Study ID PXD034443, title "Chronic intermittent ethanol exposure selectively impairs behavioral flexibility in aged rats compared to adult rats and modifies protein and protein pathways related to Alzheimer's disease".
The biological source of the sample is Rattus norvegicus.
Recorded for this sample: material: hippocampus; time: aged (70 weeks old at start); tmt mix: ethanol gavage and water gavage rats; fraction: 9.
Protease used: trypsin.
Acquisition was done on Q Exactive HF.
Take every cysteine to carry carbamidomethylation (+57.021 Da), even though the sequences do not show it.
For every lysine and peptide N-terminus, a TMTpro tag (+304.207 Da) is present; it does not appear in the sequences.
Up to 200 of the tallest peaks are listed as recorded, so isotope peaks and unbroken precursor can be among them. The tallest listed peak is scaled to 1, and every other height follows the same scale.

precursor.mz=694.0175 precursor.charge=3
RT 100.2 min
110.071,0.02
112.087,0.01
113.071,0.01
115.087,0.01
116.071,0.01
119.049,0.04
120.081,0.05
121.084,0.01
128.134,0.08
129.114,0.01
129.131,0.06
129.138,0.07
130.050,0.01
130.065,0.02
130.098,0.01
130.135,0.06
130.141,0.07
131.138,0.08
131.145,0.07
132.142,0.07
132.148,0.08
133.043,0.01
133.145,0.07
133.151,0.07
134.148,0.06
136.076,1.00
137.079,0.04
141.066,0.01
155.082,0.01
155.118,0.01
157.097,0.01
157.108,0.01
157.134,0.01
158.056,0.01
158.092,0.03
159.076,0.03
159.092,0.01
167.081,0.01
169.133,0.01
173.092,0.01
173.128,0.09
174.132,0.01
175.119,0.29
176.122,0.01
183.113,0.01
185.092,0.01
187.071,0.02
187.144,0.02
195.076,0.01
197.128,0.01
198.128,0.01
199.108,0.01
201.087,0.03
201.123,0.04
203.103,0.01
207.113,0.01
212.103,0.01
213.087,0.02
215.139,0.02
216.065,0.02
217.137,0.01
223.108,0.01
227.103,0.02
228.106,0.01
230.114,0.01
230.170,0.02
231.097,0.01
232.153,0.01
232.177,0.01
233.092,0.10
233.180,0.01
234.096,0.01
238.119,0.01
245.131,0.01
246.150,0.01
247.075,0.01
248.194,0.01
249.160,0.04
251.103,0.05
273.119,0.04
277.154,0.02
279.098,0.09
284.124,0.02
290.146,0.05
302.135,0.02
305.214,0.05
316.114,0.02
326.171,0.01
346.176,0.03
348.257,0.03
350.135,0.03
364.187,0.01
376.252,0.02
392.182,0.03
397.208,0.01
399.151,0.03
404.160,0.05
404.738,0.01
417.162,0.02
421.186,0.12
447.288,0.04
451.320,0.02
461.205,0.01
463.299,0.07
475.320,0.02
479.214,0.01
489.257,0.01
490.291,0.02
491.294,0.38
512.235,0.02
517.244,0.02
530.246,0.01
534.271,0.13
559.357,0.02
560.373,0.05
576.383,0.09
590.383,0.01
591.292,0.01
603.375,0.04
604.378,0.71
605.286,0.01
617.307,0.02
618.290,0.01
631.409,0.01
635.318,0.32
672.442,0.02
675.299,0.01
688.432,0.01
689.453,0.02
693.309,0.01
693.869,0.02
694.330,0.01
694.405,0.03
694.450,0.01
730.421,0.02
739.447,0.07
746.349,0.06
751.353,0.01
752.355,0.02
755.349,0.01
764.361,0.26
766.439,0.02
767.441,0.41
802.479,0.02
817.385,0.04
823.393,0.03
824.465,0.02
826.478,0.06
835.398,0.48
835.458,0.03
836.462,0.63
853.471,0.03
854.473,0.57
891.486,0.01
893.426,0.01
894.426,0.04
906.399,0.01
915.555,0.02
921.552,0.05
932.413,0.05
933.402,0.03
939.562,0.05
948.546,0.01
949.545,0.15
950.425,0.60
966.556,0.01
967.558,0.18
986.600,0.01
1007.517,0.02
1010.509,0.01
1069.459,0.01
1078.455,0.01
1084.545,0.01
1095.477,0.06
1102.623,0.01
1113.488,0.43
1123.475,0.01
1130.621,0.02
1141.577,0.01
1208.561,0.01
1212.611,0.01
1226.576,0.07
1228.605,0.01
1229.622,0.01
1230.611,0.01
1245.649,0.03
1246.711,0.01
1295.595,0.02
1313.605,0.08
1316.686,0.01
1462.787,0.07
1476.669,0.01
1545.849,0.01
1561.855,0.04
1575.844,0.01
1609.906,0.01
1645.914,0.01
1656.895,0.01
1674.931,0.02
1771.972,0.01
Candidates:
1. WLYSLYDAETLMDR | very strong
Mods: only the fixed ones; Theoretical neutral mass: 2079.0308 Da; Cleavages seen: 13 of 13; Organism: Rattus norvegicus; Measured neutral mass: 2079.031 Da; Residues whose order the peaks leave open: none
Peak labels:
112.087,immonium R-NH3
128.134,reporter
129.114,immonium R
129.131,reporter
129.138,reporter
130.135,reporter
130.141,reporter
131.138,reporter
131.145,reporter
132.142,reporter
132.148,reporter
133.145,reporter
133.151,reporter
134.148,reporter
136.076,immonium Y
137.079,immonium Y M+1
157.108,y1-H2O
158.092,y1-NH3
159.076,int DA-CO
159.092,immonium W
173.092,int AE-CO
173.128,int SL-CO
174.132,int SL-CO M+1
175.119,y1
176.122,y1 M+1
183.113,int SL-H2O
187.071,int DA
187.144,int TL-CO
197.128,int TL-H2O
201.087,int AE
201.123,int SL
203.103,int ET-CO
213.087,int ET-H2O
215.139,int TL
217.137,int LM-CO
223.108,int YS-CO
231.097,int ET
233.092,int YS-H2O
234.096,int YS-H2O M+1
245.131,int LM
247.075,int MD
249.160,int LY-CO
251.103,int YS
273.119,y2-NH3
277.154,int LY
279.098,int YD
284.124,int AET-H2O
290.146,y2
302.135,int AET
305.214,cleaved tag
316.114,int DAE
346.176,int LYS-H2O
350.135,int YDA
364.187,int LYS
392.182,int LYD
404.160,y3-NH3
417.162,int DAET
421.186,y3
461.205,int TLMD
463.299,a1
479.214,int SLYD
491.294,b1
517.244,y4-NH3
534.271,y4
576.383,a2
604.378,b2
617.307,y5-H2O
618.290,y5-NH3
635.318,y5
739.447,a3
746.349,y6-H2O
764.361,y6
767.441,b3
817.385,y7-H2O
826.478,a4
835.398,y7
836.462,b4-H2O
854.473,b4
932.413,y8-H2O
933.402,y8-NH3
939.562,a5
949.545,b5-H2O
950.425,y8
967.558,b5
1095.477,y9-H2O
1102.623,a6
1113.488,y9
1130.621,b6
1208.561,y10-H2O
1226.576,y10
1245.649,b7
1295.595,y11-H2O
1313.605,y11
1316.686,b8
1476.669,y12